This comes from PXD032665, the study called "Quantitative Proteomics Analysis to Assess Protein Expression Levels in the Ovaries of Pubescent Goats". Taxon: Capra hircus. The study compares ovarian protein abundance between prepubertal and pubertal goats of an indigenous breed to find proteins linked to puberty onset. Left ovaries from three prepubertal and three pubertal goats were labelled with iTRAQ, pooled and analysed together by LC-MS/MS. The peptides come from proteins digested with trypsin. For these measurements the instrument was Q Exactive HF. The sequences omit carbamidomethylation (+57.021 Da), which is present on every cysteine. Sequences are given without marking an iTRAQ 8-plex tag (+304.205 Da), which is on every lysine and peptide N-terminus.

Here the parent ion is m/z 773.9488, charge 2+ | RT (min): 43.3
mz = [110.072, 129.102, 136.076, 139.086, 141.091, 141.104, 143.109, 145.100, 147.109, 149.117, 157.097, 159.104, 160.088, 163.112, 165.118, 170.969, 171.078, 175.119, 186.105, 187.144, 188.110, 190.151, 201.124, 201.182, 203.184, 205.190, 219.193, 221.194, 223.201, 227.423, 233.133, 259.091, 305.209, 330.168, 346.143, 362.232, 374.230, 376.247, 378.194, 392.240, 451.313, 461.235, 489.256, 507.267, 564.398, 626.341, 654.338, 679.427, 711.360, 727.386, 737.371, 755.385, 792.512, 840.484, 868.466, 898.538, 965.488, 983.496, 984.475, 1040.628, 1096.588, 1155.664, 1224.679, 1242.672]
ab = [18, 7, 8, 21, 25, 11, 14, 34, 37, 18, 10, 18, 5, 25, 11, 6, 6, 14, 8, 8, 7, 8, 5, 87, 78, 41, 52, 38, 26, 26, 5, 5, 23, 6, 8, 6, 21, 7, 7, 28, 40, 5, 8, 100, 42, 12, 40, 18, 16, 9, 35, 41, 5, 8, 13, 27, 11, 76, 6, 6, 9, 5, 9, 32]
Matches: {"SDFTIDLK": "99%"}
Formula: C56[13C]14H115N15[15N]2O21
Error: -2.2 ppm
Observed mass: 1545.883 Da
Interpreted peaks: {"internal TID": 330.17, "b1+": 392.24, "y1+": 451.31, "b2-H2O+": 489.26, "b2+": 507.27, "y2+": 564.40, "a3+": 626.34, "b3+": 654.34, "y3+": 679.43, "a4+": 727.39, "b4-H2O+": 737.37, "b4+": 755.39, "y4+": 792.51, "b5+": 868.47, "b6-H2O+": 965.49, "b6+": 983.50, "y6+": 1040.63, "b7+": 1096.59, "y7+": 1155.66}